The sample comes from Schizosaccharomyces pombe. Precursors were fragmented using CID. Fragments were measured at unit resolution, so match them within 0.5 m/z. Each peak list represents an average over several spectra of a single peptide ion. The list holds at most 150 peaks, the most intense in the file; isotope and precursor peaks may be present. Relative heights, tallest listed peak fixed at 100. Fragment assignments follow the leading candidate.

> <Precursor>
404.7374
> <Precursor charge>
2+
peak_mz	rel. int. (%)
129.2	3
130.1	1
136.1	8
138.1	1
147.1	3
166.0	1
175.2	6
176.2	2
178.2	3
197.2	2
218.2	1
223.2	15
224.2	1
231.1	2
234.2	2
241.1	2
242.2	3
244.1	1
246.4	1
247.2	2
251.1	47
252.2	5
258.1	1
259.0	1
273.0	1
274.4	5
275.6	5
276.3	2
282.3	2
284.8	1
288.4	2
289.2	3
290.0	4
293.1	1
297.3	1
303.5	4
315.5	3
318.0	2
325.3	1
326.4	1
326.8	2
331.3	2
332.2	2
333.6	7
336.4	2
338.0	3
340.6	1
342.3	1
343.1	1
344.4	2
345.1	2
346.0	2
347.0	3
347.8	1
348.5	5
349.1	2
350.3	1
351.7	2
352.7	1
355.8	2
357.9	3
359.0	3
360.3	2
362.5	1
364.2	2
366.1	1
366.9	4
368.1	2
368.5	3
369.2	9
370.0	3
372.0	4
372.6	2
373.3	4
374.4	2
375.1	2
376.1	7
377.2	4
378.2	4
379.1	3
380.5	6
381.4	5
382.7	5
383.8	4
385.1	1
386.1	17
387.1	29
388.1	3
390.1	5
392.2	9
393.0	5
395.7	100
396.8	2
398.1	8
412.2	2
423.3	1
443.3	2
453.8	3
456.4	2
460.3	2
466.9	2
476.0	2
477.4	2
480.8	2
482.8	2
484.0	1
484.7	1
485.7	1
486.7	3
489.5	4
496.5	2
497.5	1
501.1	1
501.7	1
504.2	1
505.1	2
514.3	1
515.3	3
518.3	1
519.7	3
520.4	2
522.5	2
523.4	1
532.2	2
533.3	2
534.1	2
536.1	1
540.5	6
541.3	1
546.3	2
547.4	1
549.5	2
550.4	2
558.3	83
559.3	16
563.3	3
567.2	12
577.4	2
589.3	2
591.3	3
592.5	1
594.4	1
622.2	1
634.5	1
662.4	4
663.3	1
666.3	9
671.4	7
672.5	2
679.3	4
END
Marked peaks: y1 (147.1) | y3 (360.3) | y5 (558.3) | y6 (671.4) | b2 (251.1) | b5 (563.3) | b6 (662.4) | a2 (223.2) | precursor-H2O^2+ (395.7) | y5 iso1 (559.3) | b6 iso1 (663.3) | y6 iso1 (672.5)
Plausible peptides:
1. HLPTNVK (highly likely, 95%)
Bond coverage: 5 of 6
Order not fixed by the main ion series: P3-T4